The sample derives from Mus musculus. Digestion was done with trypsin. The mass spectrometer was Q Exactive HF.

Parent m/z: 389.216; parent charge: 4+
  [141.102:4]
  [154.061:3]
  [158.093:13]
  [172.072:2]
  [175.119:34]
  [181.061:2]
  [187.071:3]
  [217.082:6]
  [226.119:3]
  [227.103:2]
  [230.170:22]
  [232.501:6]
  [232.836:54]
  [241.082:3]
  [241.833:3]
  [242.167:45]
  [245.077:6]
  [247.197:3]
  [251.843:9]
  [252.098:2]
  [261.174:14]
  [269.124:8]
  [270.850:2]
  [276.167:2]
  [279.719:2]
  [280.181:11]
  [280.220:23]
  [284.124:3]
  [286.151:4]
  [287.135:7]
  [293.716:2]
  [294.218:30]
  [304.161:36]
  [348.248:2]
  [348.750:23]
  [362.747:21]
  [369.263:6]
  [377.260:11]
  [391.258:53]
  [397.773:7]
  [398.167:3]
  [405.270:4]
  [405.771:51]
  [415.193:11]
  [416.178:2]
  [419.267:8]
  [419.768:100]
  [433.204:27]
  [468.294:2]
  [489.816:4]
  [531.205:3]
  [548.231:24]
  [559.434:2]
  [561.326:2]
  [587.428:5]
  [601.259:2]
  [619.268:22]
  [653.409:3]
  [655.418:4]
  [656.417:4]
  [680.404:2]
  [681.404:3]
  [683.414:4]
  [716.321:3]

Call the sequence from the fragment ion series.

Precursor at m/z 389.216 and 4+, hence neutral mass 1552.835 Da.

y series, read from the C-terminus, beginning at water plus a proton (19.018):
y1 175.119: +156.101 = R
y2 304.161: +129.042 = E
y3 433.204: +129.043 = E
y4 548.231: +115.027 = D
y5 619.268: +71.037 = A
y6 716.321: +97.053 = P
Final y -> MH+: 837.52 = a gap, not read here

Result: [837.52]PADEER, incomplete where a mass is shown.

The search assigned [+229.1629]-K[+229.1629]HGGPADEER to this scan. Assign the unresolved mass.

[+229.1629]-K[+229.1629]HGG weighs 837.523, for the gap of 837.52.
The whole peptide comes to 1552.836 Da, against 1552.835 measured.

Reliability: firm
Fragment annotation:
158.093: y1-NH3
175.119: y1
187.071: internal-AD
217.082: internal-DE-CO
226.119: internal-GPA
230.170: tag ion
242.167: b2 3+
245.077: internal-DE
261.174: b3 3+
280.181: b4 3+
284.124: internal-PAD
286.151: y2-H2O
287.135: y2-NH3
294.218: b1 2+
304.161: y2
362.747: b2 2+
391.258: b3 2+
415.193: y3-H2O
416.178: y3-NH3
419.768: b4 2+
433.204: y3
468.294: b5 2+
531.205: y4-NH3
548.231: y4
559.434: a1
561.326: b7 2+
587.428: b1
601.259: y5-H2O
619.268: y5
716.321: y6